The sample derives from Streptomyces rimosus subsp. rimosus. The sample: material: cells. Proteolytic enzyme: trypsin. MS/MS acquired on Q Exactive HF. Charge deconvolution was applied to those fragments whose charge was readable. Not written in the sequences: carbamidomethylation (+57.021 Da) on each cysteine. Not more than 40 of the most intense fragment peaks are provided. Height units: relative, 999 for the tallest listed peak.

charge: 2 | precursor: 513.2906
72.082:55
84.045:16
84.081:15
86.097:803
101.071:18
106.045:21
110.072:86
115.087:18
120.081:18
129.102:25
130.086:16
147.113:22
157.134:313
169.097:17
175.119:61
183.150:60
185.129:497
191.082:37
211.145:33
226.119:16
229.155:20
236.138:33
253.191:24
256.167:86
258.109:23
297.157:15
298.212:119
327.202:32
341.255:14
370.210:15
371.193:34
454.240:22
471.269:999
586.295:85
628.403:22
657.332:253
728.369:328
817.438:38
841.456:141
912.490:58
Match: LALAADPAGAR, probability 0.99
Molecular formula: C44H76N14O14
Matched intensity: 87%
Source protein: 27 kDa antigen Cfp30B (SRIMR7_36310, A0ABY3ZE21)
Interpreted peaks: imm(L/I) 86.097, a2 157.134, internal PA 169.097, y1 175.119, b2 185.129, internal PAG 226.119, y5++ 236.138, internal ALA 256.167, internal AAD 258.109, internal PAGA 297.157, b3 298.212, internal ALAA 327.202, internal LAAD 371.193, y5-NH3 454.240, y5 471.269, y6 586.295, y7 657.332, y8 728.369, y9 841.456, y10 912.490